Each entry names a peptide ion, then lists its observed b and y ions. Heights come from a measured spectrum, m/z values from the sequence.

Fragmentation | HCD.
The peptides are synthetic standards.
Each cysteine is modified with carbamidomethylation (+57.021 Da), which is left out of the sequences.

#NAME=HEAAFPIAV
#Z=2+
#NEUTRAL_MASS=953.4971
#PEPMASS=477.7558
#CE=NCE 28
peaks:
118.086 [15] = y1
189.123 [30] = y2
267.109 [4] = b2
278.629 [2] = b5^2
327.156 [33] = b6^2
338.146 [3] = b3
383.698 [3] = b7^2
399.260 [2] = y4
409.183 [9] = b4
556.251 [100] = b5
653.304 [5] = b6
766.388 [26] = b7
837.425 [8] = b8

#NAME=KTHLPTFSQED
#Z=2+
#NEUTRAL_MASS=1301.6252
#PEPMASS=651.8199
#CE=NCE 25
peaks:
134.045 [6] = y1
230.150 [6] = b2
263.087 [19] = y2
367.209 [13] = b3
391.146 [8] = y3
413.235 [2] = b7^2
456.751 [9] = b8^2
478.178 [12] = y4
480.293 [100] = b4
520.780 [33] = b9^2
577.346 [2] = b5
585.301 [93] = b10^2
625.246 [4] = y5
678.393 [7] = b6
726.294 [2] = y6
823.347 [82] = y7
825.462 [27] = b7
912.494 [15] = b8
936.431 [10] = y8
1040.552 [26] = b9
1073.490 [5] = y9
1174.537 [2] = y10

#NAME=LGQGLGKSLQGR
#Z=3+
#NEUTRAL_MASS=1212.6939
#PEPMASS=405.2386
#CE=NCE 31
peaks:
171.113 [18] = b2
175.119 [7] = y1
232.140 [17] = y2
299.171 [4] = b3
344.709 [9] = y6^2
356.193 [5] = b4
360.199 [28] = y3
373.219 [27] = y7^2
429.761 [12] = y8^2
458.272 [42] = y9^2
473.283 [23] = y4
522.301 [3] = y10^2
550.812 [54] = y11^2
560.315 [100] = y5
688.410 [18] = y6
741.425 [2] = b8
745.432 [79] = y7
858.516 [10] = y8
915.537 [31] = y9

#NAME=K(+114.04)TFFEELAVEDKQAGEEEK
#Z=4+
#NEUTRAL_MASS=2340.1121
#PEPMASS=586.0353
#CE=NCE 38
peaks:
147.113 [79] = y1
276.155 [39] = y2
344.193 [16] = b2
405.198 [12] = y3
459.730 [20] = y8^2
491.261 [57] = b3
517.243 [23] = y9^2
581.765 [35] = y10^2
591.262 [60] = y5
631.299 [46] = y11^2
638.330 [34] = b4
662.299 [99] = y6
666.818 [59] = y12^2
723.360 [14] = y13^2
767.372 [54] = b5
787.881 [13] = y14^2
790.358 [63] = y7
896.415 [100] = b6
918.453 [31] = y8
1009.499 [29] = b7
1033.480 [44] = y9
1162.522 [47] = y10

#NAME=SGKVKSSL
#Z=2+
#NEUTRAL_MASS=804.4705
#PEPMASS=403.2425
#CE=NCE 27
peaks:
132.102 [83] = y1
145.061 [18] = b2
219.134 [33] = y2
273.156 [25] = b3
294.179 [12] = b6^2
331.216 [52] = y6^2
337.695 [30] = b7^2
359.727 [76] = y7^2
372.224 [46] = b4
434.261 [40] = y4
533.329 [100] = y5
587.351 [27] = b6
661.424 [26] = y6
674.383 [15] = b7
718.446 [22] = y7

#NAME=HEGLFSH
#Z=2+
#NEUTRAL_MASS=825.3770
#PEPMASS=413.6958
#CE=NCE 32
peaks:
156.077 [100] = y1
243.109 [33] = y2
267.109 [35] = b2
324.130 [9] = b3
390.177 [8] = y3
437.214 [18] = b4
560.283 [8] = y5
584.283 [6] = b5
671.315 [10] = b6
689.325 [6] = y6

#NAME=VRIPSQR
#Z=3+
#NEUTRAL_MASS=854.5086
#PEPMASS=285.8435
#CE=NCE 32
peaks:
175.119 [62] = y1
244.135 [4] = y4^2
256.177 [100] = b2
303.178 [24] = y2
369.261 [32] = b3
378.727 [8] = y6^2
390.210 [52] = y3
487.262 [18] = y4

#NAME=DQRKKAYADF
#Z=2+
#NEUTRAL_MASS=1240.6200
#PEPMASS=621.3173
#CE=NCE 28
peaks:
166.086 [3] = y1
281.113 [6] = y2
352.150 [3] = y3
364.214 [1] = b6^2
400.194 [2] = b3
445.746 [12] = b7^2
481.264 [47] = b8^2
499.775 [1] = y8^2
515.214 [3] = y4
528.289 [2] = b4
538.778 [81] = b9^2
563.804 [100] = y9^2
586.251 [2] = y5
656.384 [7] = b5
714.346 [2] = y6
727.421 [6] = b6
842.441 [1] = y7
890.484 [4] = b7
961.521 [2] = b8

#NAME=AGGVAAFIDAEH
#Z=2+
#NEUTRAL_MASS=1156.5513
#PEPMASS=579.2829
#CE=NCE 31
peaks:
129.066 [7] = b2
156.077 [34] = y1
186.087 [35] = b3
285.119 [14] = y2
285.156 [41] = b4
356.156 [14] = y3
356.193 [20] = b5
366.172 [2] = y6^2
427.230 [9] = b6
471.183 [30] = y4
574.298 [4] = b7
584.267 [32] = y5
731.336 [51] = y6
802.373 [62] = y7
873.410 [100] = y8
1029.500 [2] = y10

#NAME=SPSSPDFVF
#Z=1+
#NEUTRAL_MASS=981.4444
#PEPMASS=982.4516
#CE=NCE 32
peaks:
166.086 [8] = y1
185.092 [100] = b2
265.155 [14] = y2
272.124 [60] = b3
359.156 [62] = b4
412.223 [9] = y3
456.209 [7] = b5
571.236 [57] = b6
624.303 [74] = y5
711.335 [14] = y6
718.304 [58] = b7
817.373 [26] = b8
895.420 [8] = y8

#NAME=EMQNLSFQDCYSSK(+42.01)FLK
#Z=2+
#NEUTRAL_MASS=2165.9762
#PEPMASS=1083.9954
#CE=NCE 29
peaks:
147.113 [9] = y1
260.197 [10] = y2
389.149 [23] = b3
407.265 [27] = y3
503.192 [9] = b4
577.371 [12] = y4
616.276 [30] = b5
664.403 [22] = y5
751.435 [39] = y6
914.498 [10] = y7
1074.529 [43] = y8
1189.556 [67] = y9
1317.614 [50] = y10
1464.683 [71] = y11
1551.715 [100] = y12
1664.799 [14] = y13
1778.842 [10] = y14

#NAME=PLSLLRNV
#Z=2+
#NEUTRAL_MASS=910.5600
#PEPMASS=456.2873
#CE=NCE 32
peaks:
211.144 [17] = b2
298.176 [5] = b3
388.230 [4] = y3
397.748 [2] = b7^2
501.314 [9] = y4
614.398 [12] = y5
701.430 [100] = y6
814.515 [46] = y7